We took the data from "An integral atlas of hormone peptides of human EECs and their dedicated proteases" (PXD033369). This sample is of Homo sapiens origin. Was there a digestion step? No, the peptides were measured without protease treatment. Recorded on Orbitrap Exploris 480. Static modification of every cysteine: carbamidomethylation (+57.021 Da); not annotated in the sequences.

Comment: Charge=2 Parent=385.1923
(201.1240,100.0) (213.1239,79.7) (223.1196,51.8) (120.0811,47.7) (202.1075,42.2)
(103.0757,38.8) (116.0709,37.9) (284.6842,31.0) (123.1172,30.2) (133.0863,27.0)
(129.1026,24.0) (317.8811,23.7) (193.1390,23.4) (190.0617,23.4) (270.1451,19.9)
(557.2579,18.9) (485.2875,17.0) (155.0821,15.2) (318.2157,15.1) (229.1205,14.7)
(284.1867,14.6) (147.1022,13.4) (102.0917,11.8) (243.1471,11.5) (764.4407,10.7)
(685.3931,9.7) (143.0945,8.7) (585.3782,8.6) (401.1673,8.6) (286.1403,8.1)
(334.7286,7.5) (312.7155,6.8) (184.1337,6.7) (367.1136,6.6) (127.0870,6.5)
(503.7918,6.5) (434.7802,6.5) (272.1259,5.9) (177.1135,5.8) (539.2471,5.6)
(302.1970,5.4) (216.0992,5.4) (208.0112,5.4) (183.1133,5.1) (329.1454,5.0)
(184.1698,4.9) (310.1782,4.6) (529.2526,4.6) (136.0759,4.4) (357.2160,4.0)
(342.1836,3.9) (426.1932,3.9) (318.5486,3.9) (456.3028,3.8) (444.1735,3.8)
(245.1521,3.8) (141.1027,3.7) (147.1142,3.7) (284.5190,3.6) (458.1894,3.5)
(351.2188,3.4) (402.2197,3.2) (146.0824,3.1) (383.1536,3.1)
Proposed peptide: DLGDVGPP
Match confidence: 99%
Mass error: +6.1 ppm; Explained intensity: 32%; Bond coverage: 6 of 7; Order taken from the database: D1-L2
Identified fragments:
* 116.0709 = y1+
* 213.1239 = y2+
* 270.1451 = y3+
* 229.1205 = b2+
* 286.1403 = b3+
* 401.1673 = b4+
* 557.2579 = b6+
* 383.1536 = b4-H2O+
* 539.2471 = b6-H2O+
* 201.1240 = a2+
* 272.1259 = GDV internal
* 329.1454 = GDVG internal